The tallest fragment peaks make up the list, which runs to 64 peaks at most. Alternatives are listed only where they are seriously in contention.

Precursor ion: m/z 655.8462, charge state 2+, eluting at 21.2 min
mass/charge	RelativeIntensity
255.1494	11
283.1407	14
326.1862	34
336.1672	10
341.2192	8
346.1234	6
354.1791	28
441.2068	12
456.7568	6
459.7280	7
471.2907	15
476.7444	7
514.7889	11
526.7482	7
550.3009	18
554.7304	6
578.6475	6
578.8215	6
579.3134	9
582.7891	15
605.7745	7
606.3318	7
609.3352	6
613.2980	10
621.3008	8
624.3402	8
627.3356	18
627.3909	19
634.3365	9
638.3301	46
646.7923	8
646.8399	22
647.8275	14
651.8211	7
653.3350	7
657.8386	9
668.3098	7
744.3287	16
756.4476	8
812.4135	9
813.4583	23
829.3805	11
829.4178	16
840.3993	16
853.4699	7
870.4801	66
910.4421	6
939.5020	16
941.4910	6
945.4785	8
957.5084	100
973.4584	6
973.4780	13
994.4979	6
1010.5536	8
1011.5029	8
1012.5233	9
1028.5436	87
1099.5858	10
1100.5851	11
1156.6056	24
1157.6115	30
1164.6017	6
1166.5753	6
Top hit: GPGAASGGERPNLK
Probability: 99%
Other possibilities: n/a
Intensity explained: 59%; Neutral mass: 1309.678 Da; Stretches of unproven order: P11-L13
Explained peaks: 957.5084 -> y9; 1028.5436 -> y10; 870.4801 -> y8; 1157.6115 -> y12 13C; 354.1791 -> b5; 1156.6056 -> y12; 813.4583 -> y7; 646.8399 -> precursor-H2O^2+; 627.3909 -> y5; 627.3356 -> y13^2+; 550.3009 -> y11^2+; 939.5020 -> y9-H2O; 840.3993 -> b10; 582.7891 -> b13^2+; 471.2907 -> y4; 283.1407 -> b4; 441.2068 -> b6; 1100.5851 -> y11 13C; 1099.5858 -> y11; 336.1672 -> b5-H2O; 1010.5536 -> y10-H2O; 756.4476 -> y6; 1011.5029 -> y10-NH3

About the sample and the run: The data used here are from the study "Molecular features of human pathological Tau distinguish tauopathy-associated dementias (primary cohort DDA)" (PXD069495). organism=Homo sapiens. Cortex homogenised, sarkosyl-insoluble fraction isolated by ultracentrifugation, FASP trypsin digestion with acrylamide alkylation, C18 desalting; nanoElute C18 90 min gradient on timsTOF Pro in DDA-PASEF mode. Sample details: material: cerebral cortex; clinical group: chronic traumatic encephalopathy; extract: sarkosyl-insoluble fraction. Digestion enzyme: trypsin. MS instrument: timsTOF Pro.